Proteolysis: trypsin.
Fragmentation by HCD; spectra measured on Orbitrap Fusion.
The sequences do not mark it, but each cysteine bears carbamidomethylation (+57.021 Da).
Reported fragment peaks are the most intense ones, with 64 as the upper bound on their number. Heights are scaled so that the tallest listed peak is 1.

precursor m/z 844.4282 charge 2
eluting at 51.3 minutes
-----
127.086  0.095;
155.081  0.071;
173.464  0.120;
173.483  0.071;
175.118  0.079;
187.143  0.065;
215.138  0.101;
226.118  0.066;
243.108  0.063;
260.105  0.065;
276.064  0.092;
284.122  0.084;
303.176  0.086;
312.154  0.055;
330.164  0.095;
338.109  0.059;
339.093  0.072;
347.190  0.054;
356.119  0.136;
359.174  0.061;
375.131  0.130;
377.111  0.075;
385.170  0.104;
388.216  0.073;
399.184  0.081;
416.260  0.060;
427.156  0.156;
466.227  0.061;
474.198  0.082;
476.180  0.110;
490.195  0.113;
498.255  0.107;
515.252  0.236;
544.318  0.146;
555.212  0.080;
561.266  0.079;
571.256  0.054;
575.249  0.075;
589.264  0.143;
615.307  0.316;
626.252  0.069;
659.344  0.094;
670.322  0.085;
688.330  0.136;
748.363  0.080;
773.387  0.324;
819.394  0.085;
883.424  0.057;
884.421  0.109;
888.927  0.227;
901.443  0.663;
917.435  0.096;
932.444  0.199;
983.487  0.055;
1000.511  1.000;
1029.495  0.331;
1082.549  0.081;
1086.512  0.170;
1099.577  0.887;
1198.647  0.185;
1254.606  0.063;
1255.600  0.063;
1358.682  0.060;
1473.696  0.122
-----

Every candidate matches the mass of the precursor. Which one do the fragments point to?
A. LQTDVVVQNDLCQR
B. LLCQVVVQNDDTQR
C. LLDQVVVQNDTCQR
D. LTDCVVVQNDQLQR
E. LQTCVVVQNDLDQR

D, sequence LTDCVVVQNDQLQR. Tally of matched b and y ions: 2 for A, 2 for B, 2 for C, 18 for D and 2 for E.

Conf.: 0.99
Fragment matches:
175.118 y1
187.143 a2
215.138 b2
243.108 int(QN)
260.105 int(CV)
276.064 int(DC)
303.176 y2
312.154 b3-18
330.164 b3
359.174 int(CVV)
375.131 int(DCV)
377.111 int(TDC)
416.260 y3
474.198 int(DCVV)
476.180 int(TDCV)
490.195 b4
544.318 y4
561.266 a5
571.256 b5-18
589.264 b5
659.344 y5
670.322 b6-18
688.330 b6
773.387 y6
884.421 y7-17
901.443 y7
983.487 y8-17
1000.511 y8
1029.495 b9
1082.549 y9-17
1099.577 y9
1198.647 y10
1358.682 y11
1473.696 y12